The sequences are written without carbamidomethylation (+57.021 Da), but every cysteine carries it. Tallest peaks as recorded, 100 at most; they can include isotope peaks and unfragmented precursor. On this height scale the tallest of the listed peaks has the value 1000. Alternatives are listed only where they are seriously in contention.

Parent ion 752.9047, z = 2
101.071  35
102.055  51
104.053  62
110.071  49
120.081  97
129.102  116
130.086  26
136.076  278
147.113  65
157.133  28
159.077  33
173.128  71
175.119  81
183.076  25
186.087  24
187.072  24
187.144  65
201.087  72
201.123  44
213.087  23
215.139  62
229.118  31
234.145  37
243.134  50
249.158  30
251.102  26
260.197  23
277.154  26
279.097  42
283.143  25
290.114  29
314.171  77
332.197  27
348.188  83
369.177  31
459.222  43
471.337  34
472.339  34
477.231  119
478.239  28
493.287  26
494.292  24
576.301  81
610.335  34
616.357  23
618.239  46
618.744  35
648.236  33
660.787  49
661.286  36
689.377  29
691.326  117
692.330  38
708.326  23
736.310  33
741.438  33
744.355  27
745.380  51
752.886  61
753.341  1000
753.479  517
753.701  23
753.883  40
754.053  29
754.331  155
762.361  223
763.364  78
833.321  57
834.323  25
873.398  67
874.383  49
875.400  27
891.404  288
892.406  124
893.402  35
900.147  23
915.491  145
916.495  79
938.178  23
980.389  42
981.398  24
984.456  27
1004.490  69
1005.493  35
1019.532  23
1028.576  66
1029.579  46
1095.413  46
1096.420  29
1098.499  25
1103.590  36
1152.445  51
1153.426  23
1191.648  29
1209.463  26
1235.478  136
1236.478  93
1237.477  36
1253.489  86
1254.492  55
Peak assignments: immonium Q 101.071 | a1 102.055 | y1-H2O 129.102 | y1-NH3 130.086 | immonium Y 136.076 | y1 147.113 | b2-H2O 183.076 | b2 201.087 | b3 314.171 | y3 332.197 | b4-H2O 459.222 | b4 477.231 | b4 M+1 478.239 | y7 745.380 | y9 915.491 | y9 M+1 916.495 | y10 1028.576 | y10 M+1 1029.579 | y11 1191.648
Rank 1: EALYIGIENAVQGK (prob. 0.99)
Intensity explained: 20%; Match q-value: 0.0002; Protein: Methionine aminopeptidase (map, A0A414L0N4); Protein positions: 133-146; Residues the ladder does not order: E1-A2, G6-I7, E8-V11, Q12-G13
Likely interfering peptide: YDTMHGQFDGTIEADVENSK, 3+, precursor 752.99. Ions: y2 234.145 | b2 279.097 | y3 348.188 | y5 576.301 | y6 691.326 | y7 762.361 | b7 833.321 | y8 891.404 | b8 980.389 | y9 1004.490 | b9 1095.413 | b10 1152.445 | b11 1253.489

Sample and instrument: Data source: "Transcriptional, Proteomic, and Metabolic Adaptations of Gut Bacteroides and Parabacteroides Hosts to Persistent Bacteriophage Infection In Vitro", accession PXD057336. The proteins underwent trypsin digestion. For these measurements the instrument was Orbitrap Exploris 480 and fragmentation was done by HCD.